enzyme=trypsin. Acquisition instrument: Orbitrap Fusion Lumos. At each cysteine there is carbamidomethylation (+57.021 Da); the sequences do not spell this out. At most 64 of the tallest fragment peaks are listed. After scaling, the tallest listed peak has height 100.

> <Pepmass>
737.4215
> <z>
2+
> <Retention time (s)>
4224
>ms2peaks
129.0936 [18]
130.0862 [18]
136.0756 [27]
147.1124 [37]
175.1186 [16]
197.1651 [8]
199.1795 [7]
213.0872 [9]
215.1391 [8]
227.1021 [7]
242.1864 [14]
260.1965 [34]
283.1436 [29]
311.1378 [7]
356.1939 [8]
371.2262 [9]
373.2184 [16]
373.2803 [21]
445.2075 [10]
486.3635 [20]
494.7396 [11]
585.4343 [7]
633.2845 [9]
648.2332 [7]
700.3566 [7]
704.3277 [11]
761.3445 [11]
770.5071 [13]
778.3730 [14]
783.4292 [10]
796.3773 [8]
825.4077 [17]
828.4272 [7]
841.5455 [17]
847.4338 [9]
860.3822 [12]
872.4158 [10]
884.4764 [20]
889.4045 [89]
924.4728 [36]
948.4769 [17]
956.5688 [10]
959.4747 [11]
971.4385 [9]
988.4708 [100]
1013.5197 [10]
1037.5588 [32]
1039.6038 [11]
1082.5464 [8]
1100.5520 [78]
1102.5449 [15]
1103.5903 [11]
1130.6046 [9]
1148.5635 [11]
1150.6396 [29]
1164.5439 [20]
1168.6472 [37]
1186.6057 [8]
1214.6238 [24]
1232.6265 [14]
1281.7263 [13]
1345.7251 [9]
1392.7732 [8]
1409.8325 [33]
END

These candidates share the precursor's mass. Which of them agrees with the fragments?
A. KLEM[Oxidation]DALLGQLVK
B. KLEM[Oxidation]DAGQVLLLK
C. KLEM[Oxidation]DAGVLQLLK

Result: B, KLEM[Oxidation]DAGQVLLLK.

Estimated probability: 99%
Annotated peaks:
ion	m/z
y1-NH3+	130.0862
y1+	147.1124
b2+	242.1864
y2+	260.1965
AGQV internal	356.1939
b3+	371.2262
y3+	373.2803
b8++	445.2075
y4+	486.3635
b9++	494.7396
y5+	585.4343
b5+	633.2845
b6+	704.3277
b7+	761.3445
y7+	770.5071
b8-CH4SO+	825.4077
y8+	841.5455
b8+	889.4045
b9-CH4SO+	924.4728
y9+	956.5688
b9-NH3+	971.4385
b9+	988.4708
b10-CH4SO+	1037.5588
y10-CH4SO+	1039.6038
y10+	1103.5903
b11-CH4SO+	1150.6396
y11-CH4SO+	1168.6472
b11+	1214.6238
y11+	1232.6265
y12-CH4SO+	1281.7263
y12+	1345.7251